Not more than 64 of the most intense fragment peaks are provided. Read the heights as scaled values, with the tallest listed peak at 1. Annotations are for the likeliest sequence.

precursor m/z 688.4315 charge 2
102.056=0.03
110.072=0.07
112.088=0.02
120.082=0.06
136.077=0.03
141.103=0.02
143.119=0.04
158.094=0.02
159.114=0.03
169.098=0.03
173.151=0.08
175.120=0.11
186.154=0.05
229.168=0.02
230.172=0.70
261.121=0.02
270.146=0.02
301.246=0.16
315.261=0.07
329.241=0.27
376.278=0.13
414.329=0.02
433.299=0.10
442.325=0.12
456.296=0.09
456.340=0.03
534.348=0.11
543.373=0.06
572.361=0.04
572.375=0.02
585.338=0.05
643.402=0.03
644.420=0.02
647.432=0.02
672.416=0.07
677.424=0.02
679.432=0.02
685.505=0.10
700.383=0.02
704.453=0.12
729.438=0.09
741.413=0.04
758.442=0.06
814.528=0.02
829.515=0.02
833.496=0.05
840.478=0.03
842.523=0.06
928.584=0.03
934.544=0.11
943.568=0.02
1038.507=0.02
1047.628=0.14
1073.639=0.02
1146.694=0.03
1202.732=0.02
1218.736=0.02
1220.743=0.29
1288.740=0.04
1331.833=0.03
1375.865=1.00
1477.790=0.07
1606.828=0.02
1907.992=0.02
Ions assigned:
* 376.278 = y1+
* 433.299 = y2+
* 534.348 = y3+
* 647.432 = y4+
* 704.453 = y5+
* 833.496 = y6+
* 934.544 = y7+
* 1047.628 = y8+
* 329.241 = b1+
* 442.325 = b2+
* 543.373 = b3+
* 672.416 = b4+
* 729.438 = b5+
* 842.523 = b6+
* 943.568 = b7+
* 301.246 = a1+
* 414.329 = a2+
* 644.420 = a4+
* 814.528 = a6+
* 679.432 = parent-H2O++
* 1375.865 = parent+
* 230.172 = intact tag
Assignment: [+229.1629]-VITQ[+0.9840]GITGK[+229.1629], confident
PTMs: a TMT 6/10/11-plex tag on the N-terminus, deamidation on Q4 and a TMT 6/10/11-plex tag on K9; Chemical formula: C56[13C]8H112N12[15N]2O18; Precursor mass error: -0.3 ppm; Bond coverage: 8 of 8; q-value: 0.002; Protein: Succinate--CoA ligase [ADP-forming] subunit alpha (sucD, Q0KE74); Location: 11-19; Residues whose order the peaks leave open: none

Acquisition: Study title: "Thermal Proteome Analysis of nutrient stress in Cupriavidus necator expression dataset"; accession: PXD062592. Organism(s): Cupriavidus necator H16. The sample: strain: H16; material: cells. Peptides were produced with trypsin as the protease. Run on Q Exactive. Charge deconvolution was applied to those fragments whose charge was readable.